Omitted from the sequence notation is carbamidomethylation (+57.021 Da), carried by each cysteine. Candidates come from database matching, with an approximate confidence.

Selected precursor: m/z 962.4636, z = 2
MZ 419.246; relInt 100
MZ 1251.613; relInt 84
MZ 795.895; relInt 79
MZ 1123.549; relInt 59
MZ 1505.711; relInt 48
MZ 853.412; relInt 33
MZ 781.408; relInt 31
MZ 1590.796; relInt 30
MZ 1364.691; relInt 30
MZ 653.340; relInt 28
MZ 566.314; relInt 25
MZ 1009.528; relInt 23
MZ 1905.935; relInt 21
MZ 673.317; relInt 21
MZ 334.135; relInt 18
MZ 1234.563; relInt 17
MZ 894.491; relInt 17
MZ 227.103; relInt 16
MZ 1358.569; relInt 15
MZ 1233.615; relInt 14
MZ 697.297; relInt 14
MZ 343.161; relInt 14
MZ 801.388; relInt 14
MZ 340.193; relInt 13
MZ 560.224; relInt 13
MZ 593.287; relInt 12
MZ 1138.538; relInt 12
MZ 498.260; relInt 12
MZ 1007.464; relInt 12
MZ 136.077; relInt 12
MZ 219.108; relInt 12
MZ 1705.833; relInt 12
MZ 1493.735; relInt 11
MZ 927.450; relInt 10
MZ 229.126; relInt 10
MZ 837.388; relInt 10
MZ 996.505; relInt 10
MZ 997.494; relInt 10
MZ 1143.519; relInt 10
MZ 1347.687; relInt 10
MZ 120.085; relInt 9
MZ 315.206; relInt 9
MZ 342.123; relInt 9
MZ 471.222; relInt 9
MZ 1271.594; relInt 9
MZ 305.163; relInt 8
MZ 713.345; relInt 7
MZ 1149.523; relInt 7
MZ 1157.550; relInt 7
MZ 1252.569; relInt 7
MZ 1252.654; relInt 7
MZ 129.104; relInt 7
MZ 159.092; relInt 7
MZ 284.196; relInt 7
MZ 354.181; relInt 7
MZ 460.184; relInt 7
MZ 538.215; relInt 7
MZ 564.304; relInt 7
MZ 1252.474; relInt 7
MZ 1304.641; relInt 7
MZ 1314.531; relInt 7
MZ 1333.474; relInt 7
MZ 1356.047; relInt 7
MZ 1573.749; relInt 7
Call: FADPELQNDIQSFPFR
Match confidence: 99%
Competing matches: -
Elemental formula: C88H126N22O27
Calculated mass: 1922.9163 Da
Precursor error: -1.9 ppm
Share of listed intensity explained: 70%
Backbone bonds with an ion: 12 of 15
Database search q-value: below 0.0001
Observed mass: 1922.913 Da
Stretches of unproven order: F1-A2, P14-R16
Explained peaks: 419.246 -> y3; 566.314 -> y4; 653.340 -> y5; 781.408 -> y6; 894.491 -> y7; 1009.528 -> y8; 1123.549 -> y9; 1251.613 -> y10; 1364.691 -> y11; 1493.735 -> y12; 1590.796 -> y13; 795.895 -> y13++; 1705.833 -> y14; 853.412 -> y14++; 334.135 -> b3; 560.224 -> b5; 673.317 -> b6; 801.388 -> b7; 1143.519 -> b10; 1271.594 -> b11; 1505.711 -> b13; 305.163 -> y2-NH3; 1233.615 -> y10-H2O; 1234.563 -> y10-NH3; 1347.687 -> y11-NH3; 1573.749 -> y13-NH3; 227.103 -> internal-PE; 343.161 -> internal-NDI; 471.222 -> internal-LQND

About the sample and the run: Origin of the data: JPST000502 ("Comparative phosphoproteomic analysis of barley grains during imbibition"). Conditions of this sample: organism: Hordeum vulgare; strain: Golden Promise; material: embryo; extract: phosphopeptide enrichment (HAMMOC, titania). Proteins were proteolysed with trypsin. Source instrument: TripleTOF 5600.